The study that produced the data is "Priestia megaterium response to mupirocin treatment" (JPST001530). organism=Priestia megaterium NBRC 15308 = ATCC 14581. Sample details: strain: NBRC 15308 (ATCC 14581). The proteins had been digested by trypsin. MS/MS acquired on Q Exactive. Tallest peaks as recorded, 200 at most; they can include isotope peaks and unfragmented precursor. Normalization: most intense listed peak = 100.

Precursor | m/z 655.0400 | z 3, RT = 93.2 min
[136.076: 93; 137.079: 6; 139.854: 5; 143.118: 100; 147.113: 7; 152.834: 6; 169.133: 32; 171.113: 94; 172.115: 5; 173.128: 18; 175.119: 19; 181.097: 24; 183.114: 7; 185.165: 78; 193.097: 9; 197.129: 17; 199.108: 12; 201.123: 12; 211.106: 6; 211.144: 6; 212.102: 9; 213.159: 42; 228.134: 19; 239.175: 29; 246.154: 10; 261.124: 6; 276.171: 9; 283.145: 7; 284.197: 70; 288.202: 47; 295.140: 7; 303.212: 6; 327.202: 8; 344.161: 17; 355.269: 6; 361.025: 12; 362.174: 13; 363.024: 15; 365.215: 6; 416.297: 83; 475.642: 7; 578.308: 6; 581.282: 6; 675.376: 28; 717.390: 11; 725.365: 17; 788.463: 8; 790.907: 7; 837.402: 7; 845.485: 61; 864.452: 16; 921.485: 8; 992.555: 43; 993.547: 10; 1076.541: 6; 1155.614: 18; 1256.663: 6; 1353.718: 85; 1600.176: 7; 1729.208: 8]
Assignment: AVLVINPTYFGISGDLRK, high
Modified residues: none; Formula: C91H147N23O25; Precursor mass error: +2.2 ppm; Matched intensity: 71%
Peaks accounted for:
ion	m/z
y1 +K	147.113
y2 +R	303.212
y3 +L	416.297
y6 +SGD	675.376
y7 +I	788.463
y8 +G	845.485
y9 +F	992.555
y10 +Y	1155.614
y10 2+	578.308
y11 +T	1256.663
y12 +P	1353.718
b2 +AV	171.113
b3 +L	284.197
a2	143.118
internal-IS-CO	173.128
internal-PT-H2O	181.097
internal-IS-H2O	183.114
internal-VL-CO	185.165
internal-PT	199.108
internal-IS	201.123
internal-NP	212.102
internal-VL	213.159
internal-IN	228.134
internal-VIN	327.202
immonium Y	136.076
immonium Y isotope	137.079
b2 isotope	172.115